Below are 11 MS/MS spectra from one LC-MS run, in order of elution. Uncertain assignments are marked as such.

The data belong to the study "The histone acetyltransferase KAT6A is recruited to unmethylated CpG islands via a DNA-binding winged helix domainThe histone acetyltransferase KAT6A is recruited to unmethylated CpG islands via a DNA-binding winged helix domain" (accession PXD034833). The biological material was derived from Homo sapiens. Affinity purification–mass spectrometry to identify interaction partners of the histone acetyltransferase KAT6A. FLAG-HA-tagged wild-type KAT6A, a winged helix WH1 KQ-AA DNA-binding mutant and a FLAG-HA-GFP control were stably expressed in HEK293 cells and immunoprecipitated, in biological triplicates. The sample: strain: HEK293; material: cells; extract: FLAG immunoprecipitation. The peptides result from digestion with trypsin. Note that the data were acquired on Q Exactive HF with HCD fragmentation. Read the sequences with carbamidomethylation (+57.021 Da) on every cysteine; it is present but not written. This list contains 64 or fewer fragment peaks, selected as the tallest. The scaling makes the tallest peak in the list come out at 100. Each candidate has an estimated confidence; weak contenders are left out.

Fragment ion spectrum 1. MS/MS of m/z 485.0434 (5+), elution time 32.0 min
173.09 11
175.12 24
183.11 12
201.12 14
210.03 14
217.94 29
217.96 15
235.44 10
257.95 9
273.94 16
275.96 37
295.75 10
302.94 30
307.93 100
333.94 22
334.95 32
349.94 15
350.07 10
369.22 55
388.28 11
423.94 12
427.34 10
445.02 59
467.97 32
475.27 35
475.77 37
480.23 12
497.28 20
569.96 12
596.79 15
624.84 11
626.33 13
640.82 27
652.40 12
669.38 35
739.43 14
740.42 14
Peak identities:
175.12  y1 +R
369.22  y3 +PP
497.28  y4 +Q
626.33  y5 +E
480.23  b4
640.82  b13++
596.79  b12-NH3++
Likeliest peptide: HRGEKEAAGTTAAAGTGGATEQPPR, 0.90
PTMs: none
Matched intensity: 20%
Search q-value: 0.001
Taxon: Homo sapiens
Measured neutral mass: 2420.181 Da

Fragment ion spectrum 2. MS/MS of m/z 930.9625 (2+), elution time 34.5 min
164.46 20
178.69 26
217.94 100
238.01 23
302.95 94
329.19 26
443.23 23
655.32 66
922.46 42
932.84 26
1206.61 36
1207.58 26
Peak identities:
329.19  y3 +PGR
443.23  y4 +N
655.32  y6 +PD
1206.61  b11
922.46  precursor-NH3++
Likeliest peptide: VSNKGLNSYKDPDNPGR, 0.60
Measured neutral mass: 1859.910 Da

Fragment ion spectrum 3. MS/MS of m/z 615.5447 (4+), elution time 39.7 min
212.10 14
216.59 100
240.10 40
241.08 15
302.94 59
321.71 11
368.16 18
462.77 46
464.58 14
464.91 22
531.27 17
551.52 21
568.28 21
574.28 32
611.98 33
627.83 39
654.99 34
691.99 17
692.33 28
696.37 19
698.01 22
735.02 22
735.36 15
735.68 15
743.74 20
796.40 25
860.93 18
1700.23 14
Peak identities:
462.77  y8++
627.83  y12++
696.37  y13++ +H
464.58  y13+++
796.40  y15++ +AE
531.27  y15+++
860.93  y16++ +E
574.28  y16+++
611.98  y17+++ +L
654.99  y18+++ +E
698.01  y19+++ +E
240.10  b2 +(-17.03)-QQ
368.16  b3 +Q
212.10  a2
464.91  y13+++ isotope
Likeliest peptide: (-17.03)-QQQEELEAEHGTGDKPAAPRER, 0.90
PTMs: cyclisation to pyroglutamate on the N-terminus
Matched intensity: 52%
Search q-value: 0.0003
Taxon: Homo sapiens
Measured neutral mass: 2458.150 Da

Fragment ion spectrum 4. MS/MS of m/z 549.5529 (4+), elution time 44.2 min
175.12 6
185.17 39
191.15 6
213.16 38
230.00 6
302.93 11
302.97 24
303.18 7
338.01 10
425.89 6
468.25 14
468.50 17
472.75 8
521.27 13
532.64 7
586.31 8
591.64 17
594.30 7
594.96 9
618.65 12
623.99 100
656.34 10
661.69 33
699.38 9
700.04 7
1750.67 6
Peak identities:
175.12  y1 +R
303.18  y2 +Q
472.75  y7++
594.30  y9++ +NE
591.64  y14+++
623.99  y15+++ +P
468.25  y15++++
661.69  y16+++ +L
699.38  y17+++ +L
213.16  b2 +VL
185.17  a2
468.50  y15++++ isotope
Likeliest peptide: VLLPTQKIDNEERRAEQR, 0.90
PTMs: none
Matched intensity: 69%
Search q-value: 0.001
Taxon: Homo sapiens
Measured neutral mass: 2194.182 Da

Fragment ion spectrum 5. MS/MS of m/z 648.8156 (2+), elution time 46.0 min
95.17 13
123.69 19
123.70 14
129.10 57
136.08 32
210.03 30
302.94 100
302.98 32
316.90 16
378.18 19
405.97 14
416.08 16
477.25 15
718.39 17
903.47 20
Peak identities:
378.18  y3 +CAK
477.25  y4 +V
718.39  y6 +IQ
903.47  y8 +GQ
129.10  y1-H2O
136.08  imm(Y)
Likeliest peptide: ETYGQIQVCAK, 0.90
PTMs: only the fixed ones
Matched intensity: 39%
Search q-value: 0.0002
Taxon: Homo sapiens
Measured neutral mass: 1295.617 Da

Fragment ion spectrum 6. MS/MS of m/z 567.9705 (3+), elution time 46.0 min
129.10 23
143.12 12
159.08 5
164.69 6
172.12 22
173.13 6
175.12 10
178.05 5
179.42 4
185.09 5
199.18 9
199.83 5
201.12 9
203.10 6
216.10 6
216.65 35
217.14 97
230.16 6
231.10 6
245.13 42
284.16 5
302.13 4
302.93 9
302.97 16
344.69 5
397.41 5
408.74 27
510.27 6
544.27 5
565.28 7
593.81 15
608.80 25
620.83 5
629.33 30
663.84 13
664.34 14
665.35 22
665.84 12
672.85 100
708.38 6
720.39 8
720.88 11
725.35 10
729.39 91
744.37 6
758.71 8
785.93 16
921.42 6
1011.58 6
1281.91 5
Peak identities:
408.74  y6++
593.81  y10++
629.33  y11++ +A
672.85  y12++ +S
729.39  y13++ +I
785.93  y14++ +L
245.13  b2 +ML
129.10  y1-H2O
663.84  y12-H2O++
664.34  y12-NH3++
720.39  y13-H2O++
720.88  y13-NH3++
217.14  a2
159.08  internal-SA
173.13  internal-IS-CO
185.09  internal-SP
201.12  internal-IS
Likeliest peptide: MLISAASPDIRDREK, 0.90
PTMs: none
Matched intensity: 63%
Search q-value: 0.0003
Taxon: Homo sapiens
Measured neutral mass: 1700.890 Da

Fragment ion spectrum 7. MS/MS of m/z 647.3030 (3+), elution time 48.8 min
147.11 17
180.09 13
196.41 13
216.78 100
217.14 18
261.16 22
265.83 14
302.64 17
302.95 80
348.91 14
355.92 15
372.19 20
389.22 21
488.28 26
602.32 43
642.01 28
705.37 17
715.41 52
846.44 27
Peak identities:
147.11  y1 +K
261.16  y2 +N
389.22  y3 +Q
488.28  y4 +V
602.32  y5 +N
715.41  y6 +L
372.19  y3-NH3
Likeliest peptide: MSM(+15.99)KEVDEQMLNVQNK, 0.50; alternatively M(+15.99)SMKEVDEQMLNVQNK, 0.35
Too few site-determining ions to place the modification firmly.
Measured neutral mass: 1938.887 Da

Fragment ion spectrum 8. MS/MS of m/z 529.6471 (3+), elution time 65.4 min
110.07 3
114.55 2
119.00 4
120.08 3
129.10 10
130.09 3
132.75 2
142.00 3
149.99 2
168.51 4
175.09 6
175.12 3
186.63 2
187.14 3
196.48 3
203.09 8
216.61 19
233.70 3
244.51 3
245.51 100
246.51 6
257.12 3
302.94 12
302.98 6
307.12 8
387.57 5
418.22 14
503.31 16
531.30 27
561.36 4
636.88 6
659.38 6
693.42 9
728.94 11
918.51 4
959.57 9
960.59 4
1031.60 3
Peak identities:
187.14  y3++ +ILK
561.36  y5 +ST
959.57  y9
418.22  b3 +RFN
531.30  b4 +I
129.10  y1-H2O
130.09  y1-NH3
503.31  a4
120.08  imm(F)
Likeliest peptide: RFNIPPSTLSTILK, 0.90
PTMs: none
Matched intensity: 26%
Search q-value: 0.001
Taxon: Homo sapiens
Measured neutral mass: 1585.919 Da

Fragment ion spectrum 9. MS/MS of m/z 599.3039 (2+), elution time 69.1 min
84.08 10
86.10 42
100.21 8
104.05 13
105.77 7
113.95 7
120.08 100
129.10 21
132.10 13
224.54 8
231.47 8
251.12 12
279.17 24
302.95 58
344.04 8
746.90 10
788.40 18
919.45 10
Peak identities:
132.10  y1 +I
279.17  y2 +F
788.40  b7
919.45  b8 +M
84.08  imm(K-NH3)
86.10  imm(L/I)
104.05  imm(M)
120.08  imm(F)
Likeliest peptide: ATCKDLVMFI, 0.90
PTMs: only the fixed ones
Matched intensity: 61%
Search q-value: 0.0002
Taxon: Homo sapiens
Measured neutral mass: 1196.593 Da

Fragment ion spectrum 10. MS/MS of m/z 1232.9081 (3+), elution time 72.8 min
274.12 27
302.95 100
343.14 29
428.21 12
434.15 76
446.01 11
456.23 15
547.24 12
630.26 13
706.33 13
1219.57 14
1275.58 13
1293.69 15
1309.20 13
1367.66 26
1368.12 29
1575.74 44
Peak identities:
706.33  y6
1275.58  y22++
1367.66  y24++ +PS
1575.74  y28++
274.12  b2 +CL
434.15  b3 +C
547.24  b4 +L
428.21  internal-PSDK
Likeliest peptide: CLCLPGYVPSDKPNYCTPLNTALNLEKDSDLE, 0.60
Measured neutral mass: 3695.702 Da

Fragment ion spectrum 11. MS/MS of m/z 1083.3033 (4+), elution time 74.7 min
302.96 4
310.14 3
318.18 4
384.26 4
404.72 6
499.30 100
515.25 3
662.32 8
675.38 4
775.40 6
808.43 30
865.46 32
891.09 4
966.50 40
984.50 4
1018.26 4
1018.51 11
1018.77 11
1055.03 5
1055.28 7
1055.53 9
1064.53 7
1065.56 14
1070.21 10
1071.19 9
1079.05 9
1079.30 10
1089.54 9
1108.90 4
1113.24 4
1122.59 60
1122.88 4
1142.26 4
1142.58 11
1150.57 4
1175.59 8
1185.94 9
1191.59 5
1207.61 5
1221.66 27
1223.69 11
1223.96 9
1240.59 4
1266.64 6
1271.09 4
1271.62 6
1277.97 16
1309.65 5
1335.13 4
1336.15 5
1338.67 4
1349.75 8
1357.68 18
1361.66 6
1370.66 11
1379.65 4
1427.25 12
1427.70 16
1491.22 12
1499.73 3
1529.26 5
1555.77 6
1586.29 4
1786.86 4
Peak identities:
499.30  y4
808.43  y7 +PPD
404.72  y7++
865.46  y8 +G
966.50  y9 +T
1065.56  y10 +V
1122.59  y11 +G
1221.66  y12 +V
1349.75  y13 +K
675.38  y13++
1142.26  y30+++
1185.94  y31+++ +M
1266.64  y33+++ +EI
1018.26  y36++++ +GSQ
1055.03  y37++++ +F
318.18  b3 +LFG
662.32  b6 +SQE
775.40  b7 +I
1379.65  b12
1271.09  b21++
1335.13  b22++ +Q
1370.66  b23++ +A
1491.22  b25++ +LQ
1070.21  b27+++ +KV
1277.97  b34+++
1079.05  precursor-NH3++++
310.14  internal-PPD
384.26  internal-KVGV
1018.51  y36++++ isotope
1018.77  y36++++ 2nd isotope
1055.28  y37++++ isotope
1055.53  y37++++ 2nd isotope
1079.30  precursor-NH3++++ isotope
Likeliest peptide: LFGSQEIMTEKDMELFRDIQEQALQKVGVTGPPDPQVR, 0.90
PTMs: none
Matched intensity: 71%
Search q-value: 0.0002
Taxon: Homo sapiens
Measured neutral mass: 4329.184 Da